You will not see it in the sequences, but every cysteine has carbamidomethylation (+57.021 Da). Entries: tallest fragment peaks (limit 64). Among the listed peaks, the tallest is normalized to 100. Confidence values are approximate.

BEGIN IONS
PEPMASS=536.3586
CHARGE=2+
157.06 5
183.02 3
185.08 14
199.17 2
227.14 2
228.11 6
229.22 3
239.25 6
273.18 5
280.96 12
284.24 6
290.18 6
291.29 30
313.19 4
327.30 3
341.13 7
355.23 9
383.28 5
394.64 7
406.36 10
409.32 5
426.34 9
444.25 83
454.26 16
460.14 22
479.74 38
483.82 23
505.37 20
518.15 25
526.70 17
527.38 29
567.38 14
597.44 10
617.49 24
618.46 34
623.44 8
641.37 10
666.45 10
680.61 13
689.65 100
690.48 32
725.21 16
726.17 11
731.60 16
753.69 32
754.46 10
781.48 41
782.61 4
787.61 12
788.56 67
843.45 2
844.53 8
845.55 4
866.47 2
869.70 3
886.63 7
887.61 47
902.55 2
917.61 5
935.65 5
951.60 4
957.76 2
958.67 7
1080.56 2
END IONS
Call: LAVGLLVDK[Label:13C(6)15N(2)]K[Label:13C(6)15N(2)]
Conf.: very high, 99%
Modifications: a heavy SILAC label on K9 and a heavy SILAC label on K10 | Monoisotopic mass: 1070.7034 Da | Matched intensity: 53% | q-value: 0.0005 | Residues whose order the peaks leave open: none
Labelled peaks: y2 +K[Label:13C(6)15N(2)]K[Label:13C(6)15N(2)] 291.29 | y3 +D 406.36 | y4 +V 505.37 | y5 +L 618.46 | y6 +L 731.60 | y7 +G 788.56 | y8 +V 887.61 | y8²⁺ 444.25 | y9 +A 958.67 | y9²⁺ 479.74 | b2 +LA 185.08 | b3 +V 284.24 | b4 +G 341.13 | b5 +L 454.26 | b6 +L 567.38 | b7 +V 666.45 | b8 +D 781.48 | b9 +K[Label:13C(6)15N(2)] 917.61 | y2-H2O 273.18 | y8-H2O 869.70 | a2 157.06 | a4 313.19 | a5 426.34 | prec-H2O²⁺ 527.38 | b8 iso1 782.61

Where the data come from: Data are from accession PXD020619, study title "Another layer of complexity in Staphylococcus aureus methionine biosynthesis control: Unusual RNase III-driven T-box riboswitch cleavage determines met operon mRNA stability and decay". The sample was taken from Staphylococcus aureus subsp. aureus str. Newman. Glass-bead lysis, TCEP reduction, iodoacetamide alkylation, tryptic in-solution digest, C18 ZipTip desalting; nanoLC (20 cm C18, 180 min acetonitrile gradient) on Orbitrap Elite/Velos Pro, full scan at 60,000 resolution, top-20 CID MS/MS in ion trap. Sample conditions: strain: Newman; material: cells; medium: chemically defined medium without methionine; treatment: methionine addition after methionine deprivation; dose: 10 mM methionine. The proteins had been digested by trypsin. Fragment masses are of low resolution, good to about 0.5 m/z.